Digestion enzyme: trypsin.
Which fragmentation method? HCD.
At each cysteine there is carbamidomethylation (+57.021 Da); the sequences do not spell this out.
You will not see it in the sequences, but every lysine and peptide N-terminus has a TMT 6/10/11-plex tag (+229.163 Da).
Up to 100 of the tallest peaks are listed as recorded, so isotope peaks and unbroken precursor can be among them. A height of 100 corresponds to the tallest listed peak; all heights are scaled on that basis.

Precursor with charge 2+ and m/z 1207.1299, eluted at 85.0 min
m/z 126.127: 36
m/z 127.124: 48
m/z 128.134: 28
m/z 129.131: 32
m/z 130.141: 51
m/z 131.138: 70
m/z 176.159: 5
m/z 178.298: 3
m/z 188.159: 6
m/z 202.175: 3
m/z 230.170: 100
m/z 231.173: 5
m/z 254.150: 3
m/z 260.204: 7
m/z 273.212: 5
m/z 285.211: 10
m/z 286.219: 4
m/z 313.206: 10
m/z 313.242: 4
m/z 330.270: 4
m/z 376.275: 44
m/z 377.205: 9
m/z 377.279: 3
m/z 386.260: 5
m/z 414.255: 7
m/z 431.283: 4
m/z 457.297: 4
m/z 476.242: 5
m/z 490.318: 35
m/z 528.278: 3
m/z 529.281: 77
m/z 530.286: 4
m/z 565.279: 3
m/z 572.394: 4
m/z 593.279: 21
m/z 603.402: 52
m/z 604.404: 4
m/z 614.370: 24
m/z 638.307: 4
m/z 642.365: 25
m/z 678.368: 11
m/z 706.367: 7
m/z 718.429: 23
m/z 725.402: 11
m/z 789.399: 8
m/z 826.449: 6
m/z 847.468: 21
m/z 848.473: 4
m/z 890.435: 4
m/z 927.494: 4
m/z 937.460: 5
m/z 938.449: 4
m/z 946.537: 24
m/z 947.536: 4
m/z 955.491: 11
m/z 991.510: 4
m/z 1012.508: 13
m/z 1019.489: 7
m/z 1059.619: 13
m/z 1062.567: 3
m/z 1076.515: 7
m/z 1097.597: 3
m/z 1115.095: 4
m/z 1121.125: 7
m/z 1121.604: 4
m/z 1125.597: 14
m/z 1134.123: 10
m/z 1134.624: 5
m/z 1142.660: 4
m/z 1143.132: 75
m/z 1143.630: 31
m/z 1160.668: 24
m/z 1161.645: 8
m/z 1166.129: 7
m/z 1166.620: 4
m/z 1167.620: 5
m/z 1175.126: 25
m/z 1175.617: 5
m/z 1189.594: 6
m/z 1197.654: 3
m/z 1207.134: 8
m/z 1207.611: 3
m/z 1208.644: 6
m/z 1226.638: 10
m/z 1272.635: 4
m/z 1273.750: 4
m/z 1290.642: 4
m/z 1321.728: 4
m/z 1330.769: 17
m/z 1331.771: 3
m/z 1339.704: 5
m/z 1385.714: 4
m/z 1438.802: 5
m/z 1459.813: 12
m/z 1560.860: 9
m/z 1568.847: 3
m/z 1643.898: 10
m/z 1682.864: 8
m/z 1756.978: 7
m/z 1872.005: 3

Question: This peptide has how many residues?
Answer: Peptide length = 17 residues.

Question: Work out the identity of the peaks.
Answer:
reporter ion 126.127
reporter ion 127.124
reporter ion 128.134
reporter ion 129.131
reporter ion 130.141
reporter ion 131.138
cleaved tag 230.170
cleaved tag isotope 231.173
y1 376.275
b1 377.205
y1 isotope 377.279
b2-CH4SO 414.255
y2 490.318
b3-CH4SO 529.281
b3-CH4SO isotope 530.286
a3 565.279
b3 593.279
y3 603.402
y3 isotope 604.404
b4-CH4SO 642.365
a4 678.368
b4 706.367
y4 718.429
b5-CH4SO 789.399
y5 847.468
y5 isotope 848.473
y6 946.537
y6 isotope 947.536
b7-CH4SO 1019.489
y7 1059.619
b8-CH4SO 1076.515
y8-H2O 1142.660
y8 1160.668
parent-CH4SO++ 1175.126
b9-CH4SO 1189.594
parent++ 1207.134
y9 1273.750
b10-CH4SO 1290.642
y10 1330.769
y10 isotope 1331.771
y11 1459.813
y12 1560.860
y13-CH4SO 1643.898
y14-CH4SO 1756.978
y15-CH4SO 1872.005

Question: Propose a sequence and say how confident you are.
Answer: M(ox)TDIM(ox)TEGITIVEDINK
Match probability: 0.99

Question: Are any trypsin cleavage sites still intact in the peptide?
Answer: No site was missed.